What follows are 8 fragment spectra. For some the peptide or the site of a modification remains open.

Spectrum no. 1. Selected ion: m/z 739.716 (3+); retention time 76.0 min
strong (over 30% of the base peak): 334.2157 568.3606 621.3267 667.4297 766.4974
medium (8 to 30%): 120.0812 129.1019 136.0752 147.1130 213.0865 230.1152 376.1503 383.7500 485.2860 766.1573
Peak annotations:
y1-H2O+ 129.1019
imm(Y) 136.0752
y1+ 147.1130
int(PD) 213.0865
b6++ 334.2157
int(PDY) 376.1503
b7++ 383.7500
b5+ 568.3606
y5+ 621.3267
b6+ 667.4297
b7+ 766.4974
Peptide: RVAQLVVLAEDC(cam)NQPDYVK (confidence 0.90)
Molecular formula: C96H157N27O31S
Calculated monoisotopic mass: 2216.1260 Da
Order not shown by the fragments: R1-L5, L8-Q14, P15-V18

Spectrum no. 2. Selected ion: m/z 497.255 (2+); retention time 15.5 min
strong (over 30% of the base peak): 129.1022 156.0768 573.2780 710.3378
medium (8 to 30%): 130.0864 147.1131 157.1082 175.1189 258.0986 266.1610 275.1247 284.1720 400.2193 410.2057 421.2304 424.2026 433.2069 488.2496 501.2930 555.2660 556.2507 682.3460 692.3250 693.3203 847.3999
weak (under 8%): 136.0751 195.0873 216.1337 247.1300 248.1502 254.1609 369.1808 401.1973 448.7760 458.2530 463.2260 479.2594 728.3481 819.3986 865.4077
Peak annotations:
y1-H2O+ 129.1022
y1-NH3+ 130.0864
y1+ 147.1131
int(HH-CO) 247.1300
b2+ 254.1609
y2-H2O+ 266.1610
int(HH) 275.1247
y2+ 284.1720
y3+ 421.2304
b7++ 424.2026
b4+ 458.2530
parent-H2O++ 488.2496
b5-H2O+ 555.2660
b5-NH3+ 556.2507
b5+ 573.2780
a6+ 682.3460
b6-H2O+ 692.3250
b6+ 710.3378
y7-H2O+ 819.3986
b7+ 847.3999
Peptide: RPGFDHHK (confidence 0.99)
Molecular formula: C44H64N16O11
Calculated monoisotopic mass: 992.4940 Da
Order not shown by the fragments: R1-P2, G3-F4

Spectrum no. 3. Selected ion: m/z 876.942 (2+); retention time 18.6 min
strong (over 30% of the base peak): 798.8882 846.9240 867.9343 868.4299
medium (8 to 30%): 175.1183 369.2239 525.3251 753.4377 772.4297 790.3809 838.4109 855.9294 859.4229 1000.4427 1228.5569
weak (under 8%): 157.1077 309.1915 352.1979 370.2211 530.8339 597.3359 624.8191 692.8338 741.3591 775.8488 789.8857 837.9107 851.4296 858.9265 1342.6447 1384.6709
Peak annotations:
y1-H2O+ 157.1077
y1+ 175.1183
y3-NH3+ 352.1979
y3+ 369.2239
b4+ 370.2211
y4+ 525.3251
b14++ 692.8338
b8+ 741.3591
y6+ 753.4377
b16++ 789.8857
y16-NH3++ 790.3809
y16++ 798.8882
y7-NH3+ 851.4296
parent-H2O++ 867.9343
parent-NH3++ 868.4299
b11+ 1000.4427
b13+ 1228.5569
b14+ 1384.6709
Peptide: RGGVANGESGDVERPPR (confidence 0.90)
Molecular formula: C70H117N27O26
Calculated monoisotopic mass: 1751.8663 Da
Protein match: RGG repeats nuclear RNA binding protein C (RGGC, Q9LVT8)
Organism: Arabidopsis thaliana
Order not shown by the fragments: G2-V4, A5-E8, S9-D11, V12-E13

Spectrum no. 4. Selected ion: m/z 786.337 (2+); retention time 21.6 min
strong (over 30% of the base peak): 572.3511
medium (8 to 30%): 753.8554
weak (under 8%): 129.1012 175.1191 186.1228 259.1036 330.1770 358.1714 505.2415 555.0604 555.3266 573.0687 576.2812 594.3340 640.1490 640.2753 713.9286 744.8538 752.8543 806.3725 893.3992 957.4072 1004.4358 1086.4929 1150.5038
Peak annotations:
y1-H2O+ 129.1012
b3+ 259.1036
a4+ 330.1770
b4+ 358.1714
y4-CH4SO+ 505.2415
y5-CH4SO+ 576.2812
y5+ 640.2753
y7-CH4SO+ 806.3725
y8-CH4SO+ 893.3992
y8+ 957.4072
y10-CH4SO+ 1150.5038
Peptide: GSNVEQSTEAM(ox)QM(ox)K (confidence 0.90)
Molecular formula: C60H102N18O27S2
Calculated monoisotopic mass: 1570.6603 Da
Order not shown by the fragments: G1-N3, E5-Q6, S7-E9, A10-K14

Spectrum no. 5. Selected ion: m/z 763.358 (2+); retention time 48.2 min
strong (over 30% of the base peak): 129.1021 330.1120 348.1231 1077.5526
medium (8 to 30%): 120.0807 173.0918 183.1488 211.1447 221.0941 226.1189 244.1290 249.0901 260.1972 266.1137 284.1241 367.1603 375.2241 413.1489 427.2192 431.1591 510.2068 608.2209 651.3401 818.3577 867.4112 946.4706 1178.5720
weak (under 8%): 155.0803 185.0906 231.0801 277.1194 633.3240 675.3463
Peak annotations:
imm(F) 120.0807
a2+ 173.0918
int(PL-CO) 183.1488
int(PL) 211.1447
int(M(ox)T-CO) 221.0941
int(M(ox)T-H2O) 231.0801
int(DK) 244.1290
int(M(ox)T) 249.0901
y2+ 260.1972
int(EF) 277.1194
b3-CH4SO+ 284.1241
b3-H2O+ 330.1120
b3+ 348.1231
y3+ 375.2241
int(PLSE) 427.2192
b4-H2O+ 431.1591
y5-H2O+ 633.3240
y5+ 651.3401
y7+ 867.4112
y9+ 1077.5526
Peptide: EAM(ox)TPLSEFEDKL (confidence 0.99)
Molecular formula: C66H104N14O25S
Calculated monoisotopic mass: 1524.7018 Da
Protein match: Elongation factor 2 (LOS1, Q9ASR1)
Organism: Arabidopsis thaliana
Order not shown by the fragments: E1-M3, P5-L6, S7-E8, F9-E10, K12-L13

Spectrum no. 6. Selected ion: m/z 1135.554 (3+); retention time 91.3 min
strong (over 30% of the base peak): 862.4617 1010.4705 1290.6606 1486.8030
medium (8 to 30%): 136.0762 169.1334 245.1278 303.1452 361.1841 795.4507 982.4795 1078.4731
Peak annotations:
imm(Y) 136.0762
int(PF) 245.1278
b2-NH3+ 303.1452
y3+ 361.1841
y8+ 862.4617
a9+ 982.4795
b9+ 1010.4705
y12+ 1290.6606
y14+ 1486.8030
Peptide: YRPSSAYNAPFYTTNGGAPVSNNISSLTIGER (confidence 0.60)

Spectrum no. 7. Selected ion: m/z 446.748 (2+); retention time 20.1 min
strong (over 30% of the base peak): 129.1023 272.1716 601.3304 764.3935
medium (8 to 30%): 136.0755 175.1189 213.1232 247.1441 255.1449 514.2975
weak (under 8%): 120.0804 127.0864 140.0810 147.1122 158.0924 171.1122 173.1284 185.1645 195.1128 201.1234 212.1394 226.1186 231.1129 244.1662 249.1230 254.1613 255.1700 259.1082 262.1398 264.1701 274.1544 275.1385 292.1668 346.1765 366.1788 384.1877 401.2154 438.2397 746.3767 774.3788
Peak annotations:
imm(Y) 136.0755
y1-NH3+ 158.0924
int(SI-CO) 173.1284
y1+ 175.1189
int(SI) 201.1234
y2-H2O+ 254.1613
y2-NH3+ 255.1449
a2+ 264.1701
y2+ 272.1716
b2-H2O+ 274.1544
b2-NH3+ 275.1385
b2+ 292.1668
y3-NH3+ 384.1877
y3+ 401.2154
y4+ 514.2975
y5+ 601.3304
y6-H2O+ 746.3767
y6+ 764.3935
Peptide: KYSIEPR (confidence 0.99)
Molecular formula: C40H65N11O12
Calculated monoisotopic mass: 891.4814 Da
Order not shown by the fragments: none

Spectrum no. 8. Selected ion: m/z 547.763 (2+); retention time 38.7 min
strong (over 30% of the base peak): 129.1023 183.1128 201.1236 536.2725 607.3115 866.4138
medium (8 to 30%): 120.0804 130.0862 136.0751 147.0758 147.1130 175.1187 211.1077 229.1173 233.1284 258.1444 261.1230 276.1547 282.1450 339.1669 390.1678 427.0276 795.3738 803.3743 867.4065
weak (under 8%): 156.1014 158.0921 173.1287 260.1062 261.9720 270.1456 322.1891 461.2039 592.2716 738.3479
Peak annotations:
y1-H2O+ 129.1023
y1-NH3+ 130.0862
imm(Y) 136.0751
y1+ 147.1130
a2+ 201.1236
b2-H2O+ 211.1077
b2+ 229.1173
int(PY-CO) 233.1284
y2-H2O+ 258.1444
int(AGM) 260.1062
int(PY) 261.1230
y2+ 276.1547
b3-H2O+ 282.1450
b4-H2O+ 339.1669
int(PYE) 390.1678
int(APYE) 461.2039
y4+ 536.2725
y5+ 607.3115
y6+ 738.3479
y7+ 795.3738
y8+ 866.4138
Peptide: EVAGMAPYEK (confidence 0.99)
Molecular formula: C48H75N11O16S
Calculated monoisotopic mass: 1093.5114 Da
Order not shown by the fragments: E1-V2, P7-Y8

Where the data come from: Species sampled: Arabidopsis thaliana. The sample: material: seedlings; genotype: expressing LTi6b-GFP; treatment: control bait LTi6b-GFP; time: 10 days old; extract: GFP-Trap immunoprecipitation, on-bead trypsin digest. The sample was digested using trypsin. Instrument = Q Exactive; fragmentation = HCD.